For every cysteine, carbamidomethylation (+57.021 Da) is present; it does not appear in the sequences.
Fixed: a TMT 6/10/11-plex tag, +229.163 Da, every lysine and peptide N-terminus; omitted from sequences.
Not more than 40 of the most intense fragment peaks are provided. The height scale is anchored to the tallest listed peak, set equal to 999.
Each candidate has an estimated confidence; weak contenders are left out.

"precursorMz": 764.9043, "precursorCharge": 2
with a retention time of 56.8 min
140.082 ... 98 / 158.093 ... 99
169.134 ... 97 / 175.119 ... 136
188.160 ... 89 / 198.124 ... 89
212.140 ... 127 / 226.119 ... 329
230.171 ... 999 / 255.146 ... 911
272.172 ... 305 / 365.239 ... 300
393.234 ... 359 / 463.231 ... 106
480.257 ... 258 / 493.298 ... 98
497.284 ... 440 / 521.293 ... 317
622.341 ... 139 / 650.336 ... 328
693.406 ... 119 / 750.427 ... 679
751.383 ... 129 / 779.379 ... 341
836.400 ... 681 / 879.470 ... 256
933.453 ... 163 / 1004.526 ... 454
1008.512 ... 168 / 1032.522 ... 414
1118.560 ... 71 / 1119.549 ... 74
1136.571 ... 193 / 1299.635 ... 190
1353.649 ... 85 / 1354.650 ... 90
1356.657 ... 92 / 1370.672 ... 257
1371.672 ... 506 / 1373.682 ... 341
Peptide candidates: {"YQEEGPVPQPR": "99%"}
Modifications: only the fixed ones | Elemental formula: C65[13C]4H106N17[15N]O21 | Error: +3.7 ppm | Bonds covered: 9 of 10 | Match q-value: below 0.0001 | Measured neutral mass: 1527.794 Da | Residues whose order the peaks leave open: P8-Q9
Peak annotations:
175.119: y1
272.172: y2
497.284: y4
693.406: y6
750.427: y7
879.470: y8
1008.512: y9
1136.571: y10
393.234: b1
521.293: b2
650.336: b3
779.379: b4
836.400: b5
933.453: b6
1032.522: b7
158.093: y1-NH3
255.146: y2-NH3
480.257: y4-NH3
1118.560: y10-H2O
1119.549: y10-NH3
365.239: a1
493.298: a2
622.341: a3
751.383: a4
1004.526: a7
198.124: int. PQ-CO
226.119: int. PQ
230.171: cleaved tag

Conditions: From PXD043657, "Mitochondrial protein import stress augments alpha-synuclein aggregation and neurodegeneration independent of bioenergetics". The biological source of the sample is Mus musculus. Conditions of this sample: material: spinal cord, Triton X-100 insoluble fraction; extract: 0.5% Triton X-100 insoluble fraction. The protein sample was treated with trypsin for digestion. Spectra from Orbitrap Fusion Lumos.